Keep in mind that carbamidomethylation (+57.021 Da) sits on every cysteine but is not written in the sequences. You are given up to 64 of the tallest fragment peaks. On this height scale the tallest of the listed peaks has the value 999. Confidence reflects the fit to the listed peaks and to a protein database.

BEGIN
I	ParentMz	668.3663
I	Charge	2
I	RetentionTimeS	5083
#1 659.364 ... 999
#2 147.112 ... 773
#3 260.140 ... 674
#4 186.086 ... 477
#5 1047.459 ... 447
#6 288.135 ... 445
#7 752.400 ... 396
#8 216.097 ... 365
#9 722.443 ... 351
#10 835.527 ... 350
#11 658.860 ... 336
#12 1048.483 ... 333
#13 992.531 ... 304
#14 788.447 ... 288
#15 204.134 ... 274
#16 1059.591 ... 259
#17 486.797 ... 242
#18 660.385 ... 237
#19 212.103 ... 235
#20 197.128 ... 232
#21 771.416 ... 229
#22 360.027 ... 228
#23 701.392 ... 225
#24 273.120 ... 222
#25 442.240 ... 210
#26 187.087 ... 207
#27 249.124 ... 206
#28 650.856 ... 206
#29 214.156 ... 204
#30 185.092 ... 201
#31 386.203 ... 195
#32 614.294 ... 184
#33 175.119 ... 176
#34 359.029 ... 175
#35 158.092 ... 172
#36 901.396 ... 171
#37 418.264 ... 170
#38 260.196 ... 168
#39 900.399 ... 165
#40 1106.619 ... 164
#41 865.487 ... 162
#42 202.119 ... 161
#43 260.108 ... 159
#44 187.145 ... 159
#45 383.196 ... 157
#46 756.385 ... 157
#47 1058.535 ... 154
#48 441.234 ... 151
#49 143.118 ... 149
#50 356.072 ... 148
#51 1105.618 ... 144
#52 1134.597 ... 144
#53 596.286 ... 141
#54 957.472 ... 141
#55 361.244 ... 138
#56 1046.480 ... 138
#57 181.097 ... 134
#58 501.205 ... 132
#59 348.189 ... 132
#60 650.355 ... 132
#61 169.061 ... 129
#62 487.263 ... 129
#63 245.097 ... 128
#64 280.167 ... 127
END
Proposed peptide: EFSHITFLTIK
Certainty: 99%
Also possible: none found
Modified residues: none
Elemental formula: C64H98N14O17
Precursor error: -4.0 ppm
Cleavages seen: 6 of 10
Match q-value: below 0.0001
Precursor neutral mass: 1334.718 Da
Stretches of unproven order: E1-S3, T6-L8
Annotated peaks: 147.112 = y1 | 249.124 = a2 | 260.196 = y2 | 361.244 = y3 | 418.264 = y7^2 | 486.797 = y8^2 | 501.205 = b4 | 596.286 = b5-H2O | 614.294 = b5 | 659.364 = precursor-H2O^2 | 722.443 = y6 | 835.527 = y7 | 957.472 = b8-H2O | 1058.535 = b9-H2O

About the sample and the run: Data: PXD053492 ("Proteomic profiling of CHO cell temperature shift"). Sample organism: Cricetulus griseus. Sample details: strain: CHO-K1 (monoclonal antibody producing); material: cells; medium: SFM-II; treatment: temperature shift to 31 °C. Proteins were cut into peptides with trypsin. Precursors were fragmented using HCD; instrument: Orbitrap Eclipse.